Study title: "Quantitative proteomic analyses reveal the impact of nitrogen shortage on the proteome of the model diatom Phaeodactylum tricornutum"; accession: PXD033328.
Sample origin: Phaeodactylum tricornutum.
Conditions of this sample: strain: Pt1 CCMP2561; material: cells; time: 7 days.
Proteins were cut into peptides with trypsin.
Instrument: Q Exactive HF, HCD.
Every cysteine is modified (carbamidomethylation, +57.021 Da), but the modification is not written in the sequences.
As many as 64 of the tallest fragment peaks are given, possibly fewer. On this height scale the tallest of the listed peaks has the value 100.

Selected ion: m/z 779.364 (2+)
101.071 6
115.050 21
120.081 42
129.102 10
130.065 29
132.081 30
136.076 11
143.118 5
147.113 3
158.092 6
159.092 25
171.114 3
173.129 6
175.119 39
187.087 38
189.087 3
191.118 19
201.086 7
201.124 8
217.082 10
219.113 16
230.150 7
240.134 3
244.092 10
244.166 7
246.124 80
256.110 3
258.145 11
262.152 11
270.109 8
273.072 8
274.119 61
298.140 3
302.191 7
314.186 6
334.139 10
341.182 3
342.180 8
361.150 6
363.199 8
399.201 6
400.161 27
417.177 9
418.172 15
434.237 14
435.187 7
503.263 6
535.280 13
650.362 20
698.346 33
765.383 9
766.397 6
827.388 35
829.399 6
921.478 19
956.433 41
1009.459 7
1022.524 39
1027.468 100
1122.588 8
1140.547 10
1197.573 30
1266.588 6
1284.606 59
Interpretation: SWSGIAEEYTATSR (near certain)
Modified residues: none
Molecular formula: C67H100N18O25
Share of listed intensity explained: 60%
Bonds covered: 12 of 13
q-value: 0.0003
Source protein: Uncharacterized protein (PHATR_46709, B5Y3J3)
Protein positions: 731-744
Matched peaks: y1 = 175.119, y2 = 262.152, y3 = 363.199, y4 = 434.237, y5 = 535.280, y6 = 698.346, y7 = 827.388, y8 = 956.433, y9 = 1027.468, y10 = 1140.547, y11 = 1197.573, y12 = 1284.606, b2 = 274.119, b3 = 361.150, b4 = 418.172, y1-NH3 = 158.092, y9-H2O = 1009.459, y12-H2O = 1266.588, b2-H2O = 256.110, b4-H2O = 400.161, a2 = 246.124, internal GI-CO = 143.118, internal GI = 171.114, internal TS = 189.087, internal AE = 201.086, internal SGI-H2O = 240.134, internal SGI = 258.145, Y immonium = 136.076, W immonium = 159.092